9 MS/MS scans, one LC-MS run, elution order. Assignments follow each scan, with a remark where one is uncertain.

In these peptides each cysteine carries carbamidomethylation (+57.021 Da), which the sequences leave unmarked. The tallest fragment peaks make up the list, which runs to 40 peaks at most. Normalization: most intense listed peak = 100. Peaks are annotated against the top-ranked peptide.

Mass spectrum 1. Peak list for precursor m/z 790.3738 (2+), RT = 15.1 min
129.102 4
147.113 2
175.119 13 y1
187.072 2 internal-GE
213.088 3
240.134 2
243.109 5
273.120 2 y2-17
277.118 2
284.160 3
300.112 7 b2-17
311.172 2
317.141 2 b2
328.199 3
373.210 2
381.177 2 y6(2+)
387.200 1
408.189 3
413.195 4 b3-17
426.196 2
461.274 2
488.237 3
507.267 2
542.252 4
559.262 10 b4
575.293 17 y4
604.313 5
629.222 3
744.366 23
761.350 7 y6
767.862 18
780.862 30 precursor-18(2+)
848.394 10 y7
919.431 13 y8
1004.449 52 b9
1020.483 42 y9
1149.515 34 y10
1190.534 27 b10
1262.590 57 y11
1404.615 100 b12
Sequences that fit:
1. CRLETASGEWVDR selected as M+1 [secure, 99%]

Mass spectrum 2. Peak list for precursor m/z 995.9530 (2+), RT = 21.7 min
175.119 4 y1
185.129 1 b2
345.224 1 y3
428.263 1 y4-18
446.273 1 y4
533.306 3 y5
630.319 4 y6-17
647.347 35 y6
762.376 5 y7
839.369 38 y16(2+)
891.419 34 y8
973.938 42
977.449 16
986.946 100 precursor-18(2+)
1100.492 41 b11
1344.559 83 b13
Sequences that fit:
1. LAESAFGTVSDEDNSTAVR + a sodium ion in place of a proton (+21.982 Da) (site open) [probable, 90%]

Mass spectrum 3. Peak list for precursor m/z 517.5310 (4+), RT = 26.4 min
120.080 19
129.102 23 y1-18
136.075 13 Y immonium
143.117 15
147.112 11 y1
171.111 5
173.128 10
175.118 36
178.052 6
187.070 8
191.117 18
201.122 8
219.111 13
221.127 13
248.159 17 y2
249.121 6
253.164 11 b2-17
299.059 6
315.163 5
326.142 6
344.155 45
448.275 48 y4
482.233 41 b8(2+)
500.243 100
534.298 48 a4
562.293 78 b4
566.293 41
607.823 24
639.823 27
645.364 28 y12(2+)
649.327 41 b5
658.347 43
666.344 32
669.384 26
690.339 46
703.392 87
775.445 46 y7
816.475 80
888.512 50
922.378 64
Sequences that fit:
1. IRYESQDASKLDLVSLTK selected as M+1 [probable, 85%]
2. none of these [outside chance, 15%]

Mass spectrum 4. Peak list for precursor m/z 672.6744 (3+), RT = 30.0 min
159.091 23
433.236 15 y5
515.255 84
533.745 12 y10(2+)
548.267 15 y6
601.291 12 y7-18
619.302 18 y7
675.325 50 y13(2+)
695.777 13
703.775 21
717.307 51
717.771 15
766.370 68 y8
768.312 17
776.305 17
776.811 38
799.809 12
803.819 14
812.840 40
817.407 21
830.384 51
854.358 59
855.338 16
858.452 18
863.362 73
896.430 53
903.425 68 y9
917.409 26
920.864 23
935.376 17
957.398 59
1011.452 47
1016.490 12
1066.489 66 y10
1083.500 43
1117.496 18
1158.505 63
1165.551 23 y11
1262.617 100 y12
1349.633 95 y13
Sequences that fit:
1. GLQGPTISPVYHFAN[+0.9840]GAASK [probable, 90%]

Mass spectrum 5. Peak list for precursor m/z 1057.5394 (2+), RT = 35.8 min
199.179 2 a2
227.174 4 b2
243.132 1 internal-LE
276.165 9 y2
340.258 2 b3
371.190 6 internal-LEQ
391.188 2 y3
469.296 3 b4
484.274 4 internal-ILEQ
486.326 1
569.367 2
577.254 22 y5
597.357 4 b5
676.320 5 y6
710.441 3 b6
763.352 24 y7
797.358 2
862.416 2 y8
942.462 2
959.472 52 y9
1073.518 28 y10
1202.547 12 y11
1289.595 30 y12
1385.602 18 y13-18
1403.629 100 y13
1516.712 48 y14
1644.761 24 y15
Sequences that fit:
1. LILEQINSENPVSVGEDTR selected as M+1 [secure, 99%]

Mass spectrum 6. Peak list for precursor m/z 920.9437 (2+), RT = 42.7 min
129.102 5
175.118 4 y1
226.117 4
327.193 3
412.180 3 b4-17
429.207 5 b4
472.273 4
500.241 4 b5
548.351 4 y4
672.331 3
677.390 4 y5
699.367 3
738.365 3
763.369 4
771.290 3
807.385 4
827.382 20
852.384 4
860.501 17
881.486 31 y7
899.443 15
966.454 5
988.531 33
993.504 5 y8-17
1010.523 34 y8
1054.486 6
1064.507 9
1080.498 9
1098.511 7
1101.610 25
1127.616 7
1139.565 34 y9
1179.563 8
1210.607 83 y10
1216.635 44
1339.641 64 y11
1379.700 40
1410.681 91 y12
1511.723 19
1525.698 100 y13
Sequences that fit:
1. ANKDAEAEEGFEILFR selected as M+2 [secure, 99%]

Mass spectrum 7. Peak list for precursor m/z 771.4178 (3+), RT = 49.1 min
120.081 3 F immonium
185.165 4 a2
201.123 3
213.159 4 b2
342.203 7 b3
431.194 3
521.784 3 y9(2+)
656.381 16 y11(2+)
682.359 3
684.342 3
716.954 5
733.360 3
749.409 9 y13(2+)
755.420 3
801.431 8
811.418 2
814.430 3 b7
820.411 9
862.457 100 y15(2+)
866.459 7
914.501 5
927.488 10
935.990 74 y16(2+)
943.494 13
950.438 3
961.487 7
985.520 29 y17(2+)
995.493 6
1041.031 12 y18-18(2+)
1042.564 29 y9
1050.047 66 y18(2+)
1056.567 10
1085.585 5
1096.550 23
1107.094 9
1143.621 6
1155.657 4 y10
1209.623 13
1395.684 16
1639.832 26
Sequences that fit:
1. VLEVFPEADRLPPQIFVEGR selected as M+1 [probable, 90%]

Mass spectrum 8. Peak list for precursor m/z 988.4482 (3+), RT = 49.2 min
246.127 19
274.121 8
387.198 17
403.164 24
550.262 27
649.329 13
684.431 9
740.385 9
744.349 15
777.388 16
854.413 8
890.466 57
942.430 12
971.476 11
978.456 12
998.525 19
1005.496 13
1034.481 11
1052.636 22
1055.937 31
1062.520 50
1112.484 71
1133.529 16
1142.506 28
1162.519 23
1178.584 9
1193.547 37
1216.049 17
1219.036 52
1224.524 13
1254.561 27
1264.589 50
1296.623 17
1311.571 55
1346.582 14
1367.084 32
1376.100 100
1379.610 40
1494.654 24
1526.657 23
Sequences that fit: no confident match

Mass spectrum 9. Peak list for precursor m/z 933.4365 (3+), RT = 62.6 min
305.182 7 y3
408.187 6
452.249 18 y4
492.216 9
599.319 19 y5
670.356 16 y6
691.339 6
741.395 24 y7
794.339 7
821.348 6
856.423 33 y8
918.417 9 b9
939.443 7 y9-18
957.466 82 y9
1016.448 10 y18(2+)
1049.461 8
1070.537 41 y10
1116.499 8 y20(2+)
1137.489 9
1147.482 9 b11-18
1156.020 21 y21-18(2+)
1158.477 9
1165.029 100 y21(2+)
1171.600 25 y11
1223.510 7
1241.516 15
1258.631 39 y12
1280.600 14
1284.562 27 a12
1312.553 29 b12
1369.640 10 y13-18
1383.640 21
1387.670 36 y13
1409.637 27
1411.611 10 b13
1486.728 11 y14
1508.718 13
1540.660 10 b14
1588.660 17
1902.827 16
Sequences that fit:
1. GLNGQPTVECSFVESTLTDAAFFASK, carrying a sodium ion in place of a proton (+21.982 Da) at an undetermined site [probable, 90%]

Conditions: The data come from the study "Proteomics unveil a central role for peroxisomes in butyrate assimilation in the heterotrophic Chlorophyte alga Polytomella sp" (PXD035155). The material is from Polytomella sp. SAG 198.80. The sample: strain: SAG 198.80; material: cells; medium: HAP medium with acetate (1 gC/L); time: exponential growth phase. The proteins underwent trypsin digestion. Acquired on Q Exactive HF.